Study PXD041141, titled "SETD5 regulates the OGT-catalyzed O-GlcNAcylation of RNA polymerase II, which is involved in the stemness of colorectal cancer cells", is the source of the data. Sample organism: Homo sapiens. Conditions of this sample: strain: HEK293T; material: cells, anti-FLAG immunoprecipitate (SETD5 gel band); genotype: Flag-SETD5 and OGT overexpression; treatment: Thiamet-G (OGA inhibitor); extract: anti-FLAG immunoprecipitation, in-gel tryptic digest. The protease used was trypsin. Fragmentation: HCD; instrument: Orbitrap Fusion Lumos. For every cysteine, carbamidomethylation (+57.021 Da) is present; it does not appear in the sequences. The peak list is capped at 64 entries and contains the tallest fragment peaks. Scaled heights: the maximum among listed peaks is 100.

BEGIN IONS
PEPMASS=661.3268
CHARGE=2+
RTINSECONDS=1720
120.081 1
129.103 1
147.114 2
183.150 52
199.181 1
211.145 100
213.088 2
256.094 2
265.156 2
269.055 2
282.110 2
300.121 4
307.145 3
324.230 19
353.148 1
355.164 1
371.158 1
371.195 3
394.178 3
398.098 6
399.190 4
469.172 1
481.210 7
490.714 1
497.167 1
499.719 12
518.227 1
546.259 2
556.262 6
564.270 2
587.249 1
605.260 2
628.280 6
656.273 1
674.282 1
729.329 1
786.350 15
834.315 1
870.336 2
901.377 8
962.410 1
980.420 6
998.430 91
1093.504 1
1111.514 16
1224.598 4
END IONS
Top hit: PLLPDGTFSSCK - 0.99
Modifications: only the fixed ones
Formula: C58H92N14O19S
Calculated mass: 1320.6384 Da
Share of listed intensity explained: 89%
Cleavages seen: 11 of 11
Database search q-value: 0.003
Protein's organism: Homo sapiens
Order taken from the database: none
Identified fragments: 120.08 immonium F, 129.10 y1-H2O, 147.11 y1, 183.15 a2, 211.15 b2, 213.09 PD internal, 307.15 y2, 324.23 b3, 371.16 PDGT internal, 394.18 y3, 481.21 y4, 490.71 y9-H2O^2+, 499.72 y9^2+, 518.23 PDGTF internal, 556.26 y10^2+, 605.26 PDGTFS internal, 628.28 y5, 729.33 y6, 786.35 y7, 901.38 y8, 980.42 y9-H2O, 998.43 y9, 1093.50 y10-H2O, 1111.51 y10, 1224.60 y11